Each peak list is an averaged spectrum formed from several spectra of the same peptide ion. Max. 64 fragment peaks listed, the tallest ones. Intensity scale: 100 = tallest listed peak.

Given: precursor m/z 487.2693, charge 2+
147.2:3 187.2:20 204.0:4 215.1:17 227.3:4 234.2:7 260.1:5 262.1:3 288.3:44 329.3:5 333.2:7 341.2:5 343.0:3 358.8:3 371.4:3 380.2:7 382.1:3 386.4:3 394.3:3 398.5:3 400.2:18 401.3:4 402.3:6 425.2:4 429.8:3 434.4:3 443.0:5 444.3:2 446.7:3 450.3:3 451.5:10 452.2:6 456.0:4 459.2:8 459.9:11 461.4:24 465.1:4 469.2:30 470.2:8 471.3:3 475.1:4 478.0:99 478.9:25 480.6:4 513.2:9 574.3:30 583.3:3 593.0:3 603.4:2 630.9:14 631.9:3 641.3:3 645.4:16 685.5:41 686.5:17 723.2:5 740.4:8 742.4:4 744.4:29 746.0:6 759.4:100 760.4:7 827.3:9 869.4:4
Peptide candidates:
1. DVNAIQVSK | near certain
Mods: none | Chemical formula: C41H72N12O15 | Intensity explained: 53% | Protein: Probable U3 small nucleolar RNA-associated protein 13 (utp13, Q9USN3) | Taxon: Schizosaccharomyces pombe
Marked peaks: {"759.4": "y7", "478.0": "precursor-18(2+)", "574.3": "y5", "461.4": "y4", "187.2": "a2", "400.2": "b4", "215.1": "b2", "645.4": "y6", "513.2": "b5", "827.3": "b8", "740.4": "b7", "333.2": "y3", "760.4": "y7+i", "234.2": "y2", "380.2": "y7(2+)", "401.3": "b4+i", "742.4": "y7-17", "382.1": "b4-18", "641.3": "b6", "147.2": "y1", "429.8": "y8(2+)", "444.3": "y4-17"}

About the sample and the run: Sample: Schizosaccharomyces pombe. Frag. method: CID. Low-resolution MS/MS; allow 0.5 m/z on fragment masses.